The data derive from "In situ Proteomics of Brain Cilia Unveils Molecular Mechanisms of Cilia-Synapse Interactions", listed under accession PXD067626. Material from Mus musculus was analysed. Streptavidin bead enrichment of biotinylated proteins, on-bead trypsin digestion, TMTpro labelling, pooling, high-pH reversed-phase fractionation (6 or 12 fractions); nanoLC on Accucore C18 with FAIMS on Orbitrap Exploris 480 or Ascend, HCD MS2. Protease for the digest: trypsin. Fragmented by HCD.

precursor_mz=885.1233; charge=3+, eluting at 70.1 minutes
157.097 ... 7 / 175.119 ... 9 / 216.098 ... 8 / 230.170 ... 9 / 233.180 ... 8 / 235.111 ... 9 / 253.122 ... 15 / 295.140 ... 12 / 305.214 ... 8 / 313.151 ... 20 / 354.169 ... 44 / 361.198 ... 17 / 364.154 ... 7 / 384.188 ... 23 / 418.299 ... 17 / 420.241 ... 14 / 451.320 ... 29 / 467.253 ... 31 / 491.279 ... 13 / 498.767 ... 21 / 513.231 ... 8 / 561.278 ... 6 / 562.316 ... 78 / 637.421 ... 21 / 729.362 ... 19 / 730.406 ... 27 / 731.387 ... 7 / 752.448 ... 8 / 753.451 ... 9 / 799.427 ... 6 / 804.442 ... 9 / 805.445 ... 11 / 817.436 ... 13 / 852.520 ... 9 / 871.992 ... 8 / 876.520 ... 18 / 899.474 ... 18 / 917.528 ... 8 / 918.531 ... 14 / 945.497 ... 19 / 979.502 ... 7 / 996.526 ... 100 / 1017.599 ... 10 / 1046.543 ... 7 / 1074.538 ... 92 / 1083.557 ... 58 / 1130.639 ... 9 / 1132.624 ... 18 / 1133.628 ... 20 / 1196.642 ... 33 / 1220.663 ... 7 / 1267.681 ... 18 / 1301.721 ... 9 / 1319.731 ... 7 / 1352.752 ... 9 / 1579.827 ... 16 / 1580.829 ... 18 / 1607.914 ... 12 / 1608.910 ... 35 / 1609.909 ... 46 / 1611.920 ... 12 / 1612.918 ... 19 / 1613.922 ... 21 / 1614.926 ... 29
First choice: [TMTpro]-DAAPASQEPSQALSPPAGLAEWR
Assignment confidence: near certain
Monoisotopic mass: 2652.3468 Da
Intensity explained: 54%
Bond coverage: 16 of 22
Annotation: 175.119: y1, 216.098: int SQ, 295.140: int PSQ-H2O, 305.214: intact tag, 313.151: int PSQ, 361.198: y2, 384.188: int PASQ, 420.241: b1, 491.279: b2, 498.767: y9²⁺, 513.231: int PASQE, 561.278: y4, 562.316: b3, 730.406: b5, 731.387: y6, 799.427: b6-H2O, 817.436: b6, 899.474: y8, 945.497: b7, 979.502: y9-NH3, 996.526: y9, 1046.543: a8, 1074.538: b8, 1083.557: y10, 1196.642: y11, 1267.681: y12, 1579.827: y15, 1580.829: y15+i